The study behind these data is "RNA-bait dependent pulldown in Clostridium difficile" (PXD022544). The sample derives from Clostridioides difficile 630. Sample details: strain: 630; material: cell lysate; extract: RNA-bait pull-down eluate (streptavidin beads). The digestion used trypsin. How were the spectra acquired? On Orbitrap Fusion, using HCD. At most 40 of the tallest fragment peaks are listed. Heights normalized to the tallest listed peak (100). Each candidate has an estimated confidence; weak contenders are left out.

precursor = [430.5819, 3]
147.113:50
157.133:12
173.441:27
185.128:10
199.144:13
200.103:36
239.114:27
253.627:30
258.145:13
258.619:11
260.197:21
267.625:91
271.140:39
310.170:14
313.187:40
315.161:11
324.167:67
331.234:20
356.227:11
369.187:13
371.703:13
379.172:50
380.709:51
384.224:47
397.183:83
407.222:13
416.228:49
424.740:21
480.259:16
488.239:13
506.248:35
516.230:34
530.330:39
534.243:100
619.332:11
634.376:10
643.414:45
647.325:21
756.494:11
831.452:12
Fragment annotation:
147.113,y1 +K
260.197,y2 +I
331.234,y3 +A
530.330,y5 +AQ
643.414,y6 +L
756.494,y7 +I
239.114,b2 +HT
397.183,b4 +SA
534.243,b5 +H
267.625,b5^2
647.325,b6 +I
324.167,b6^2
380.709,b7^2 +L
831.452,b8 +A
416.228,b8^2
480.259,b9^2 +Q
379.172,b4-H2O
516.230,b5-H2O
258.619,b5-H2O^2
315.161,b6-H2O^2
371.703,b7-H2O^2
407.222,b8-H2O^2
369.187,a4
506.248,a5
619.332,a6
157.133,LA-CO internal
185.128,LA internal
200.103,AQ internal
271.140,AQA internal
313.187,LAQ internal
384.224,LAQA internal
Assignment: HTSAHILAQAIK
Reliability: 99%
Mods: none; Elemental formula: C57H96N18O16; Calculated monoisotopic mass: 1288.7252 Da; Precursor error: -1.0 ppm; Share of listed intensity explained: 88%; Bonds covered: 9 of 11; Organism: Clostridioides difficile; Neutral mass: 1288.724 Da; Residues whose order the peaks leave open: H1-T2, S3-A4